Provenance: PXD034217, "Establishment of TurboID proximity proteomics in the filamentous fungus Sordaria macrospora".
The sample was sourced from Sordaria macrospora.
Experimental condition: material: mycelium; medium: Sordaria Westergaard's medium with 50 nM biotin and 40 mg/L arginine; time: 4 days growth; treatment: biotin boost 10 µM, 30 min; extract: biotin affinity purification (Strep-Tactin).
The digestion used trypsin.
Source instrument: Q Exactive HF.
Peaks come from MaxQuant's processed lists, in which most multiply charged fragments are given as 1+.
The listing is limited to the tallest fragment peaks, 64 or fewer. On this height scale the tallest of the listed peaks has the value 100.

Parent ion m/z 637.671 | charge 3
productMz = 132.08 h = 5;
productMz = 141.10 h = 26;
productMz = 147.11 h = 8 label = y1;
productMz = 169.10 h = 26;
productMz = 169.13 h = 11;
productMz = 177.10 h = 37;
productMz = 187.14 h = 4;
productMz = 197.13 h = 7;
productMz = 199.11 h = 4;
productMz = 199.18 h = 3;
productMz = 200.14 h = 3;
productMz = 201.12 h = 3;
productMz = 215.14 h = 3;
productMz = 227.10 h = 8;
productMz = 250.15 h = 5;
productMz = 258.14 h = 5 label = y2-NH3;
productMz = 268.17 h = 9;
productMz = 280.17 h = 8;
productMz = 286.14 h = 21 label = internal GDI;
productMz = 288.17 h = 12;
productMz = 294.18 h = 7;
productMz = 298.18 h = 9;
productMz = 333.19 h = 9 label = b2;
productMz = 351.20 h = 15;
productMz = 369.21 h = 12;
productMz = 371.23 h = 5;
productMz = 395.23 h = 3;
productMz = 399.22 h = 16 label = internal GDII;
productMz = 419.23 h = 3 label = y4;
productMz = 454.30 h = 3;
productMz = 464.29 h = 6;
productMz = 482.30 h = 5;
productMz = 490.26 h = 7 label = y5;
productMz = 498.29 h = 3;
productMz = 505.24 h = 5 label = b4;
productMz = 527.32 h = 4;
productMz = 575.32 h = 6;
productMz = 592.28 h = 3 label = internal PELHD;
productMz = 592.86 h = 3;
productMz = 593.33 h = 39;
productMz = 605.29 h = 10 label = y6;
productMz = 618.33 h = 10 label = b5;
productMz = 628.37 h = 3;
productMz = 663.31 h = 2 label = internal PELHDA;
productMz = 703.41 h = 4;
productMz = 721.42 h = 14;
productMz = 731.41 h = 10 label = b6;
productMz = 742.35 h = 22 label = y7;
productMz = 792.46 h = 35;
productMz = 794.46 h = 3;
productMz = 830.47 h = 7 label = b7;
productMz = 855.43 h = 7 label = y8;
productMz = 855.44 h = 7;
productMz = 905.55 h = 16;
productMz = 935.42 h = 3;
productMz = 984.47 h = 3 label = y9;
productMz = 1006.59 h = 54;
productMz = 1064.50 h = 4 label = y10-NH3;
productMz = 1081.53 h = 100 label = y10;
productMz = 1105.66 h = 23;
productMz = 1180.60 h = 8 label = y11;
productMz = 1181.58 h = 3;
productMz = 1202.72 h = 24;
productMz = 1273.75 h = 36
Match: FK(+57.02)GDIIVPELHDASGQK
Posterior probability: 0.30
Not ruled out: (+57.02)-FKGDIIVPELHDASGQK, 0.30; FKGD(+57.02)IIVPELHDASGQK, 0.15
Positional isomers that this scan does not fully resolve.